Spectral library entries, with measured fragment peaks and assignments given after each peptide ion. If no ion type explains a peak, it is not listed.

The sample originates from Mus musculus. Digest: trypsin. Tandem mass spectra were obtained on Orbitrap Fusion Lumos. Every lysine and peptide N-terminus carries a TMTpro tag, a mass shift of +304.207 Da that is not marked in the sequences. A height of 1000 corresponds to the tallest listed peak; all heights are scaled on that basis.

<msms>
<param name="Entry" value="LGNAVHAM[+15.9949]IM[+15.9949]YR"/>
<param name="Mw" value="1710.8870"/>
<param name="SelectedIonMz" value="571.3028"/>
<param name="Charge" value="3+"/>
<mz>110.071 136.075 158.092 175.118 305.213 418.298 475.319 477.218 534.298 557.802 589.362 632.404 660.398 681.339 731.470 752.374 759.466 816.369 889.433 896.524 953.427 967.562 1230.599</mz>
<intensity>637 62 103 433 421 104 131 88 82 102 621 144 1000 305 102 438 842 146 867 291 82 206 79</intensity>
<ann>"imm H" "imm Y" "y1-NH3" "y1" "intact tag" "b1" "b2" "y7++" "y4-CH4SO" "b8++" "b3" "a4" "b4" "y5-CH4SO" "a5" "y6-CH4SO" "b5" "y6" "y7-CH4SO" "b6" "y7" "b7" "y11-CH4SO"</ann>
</msms>
Assignment confidence: 0.99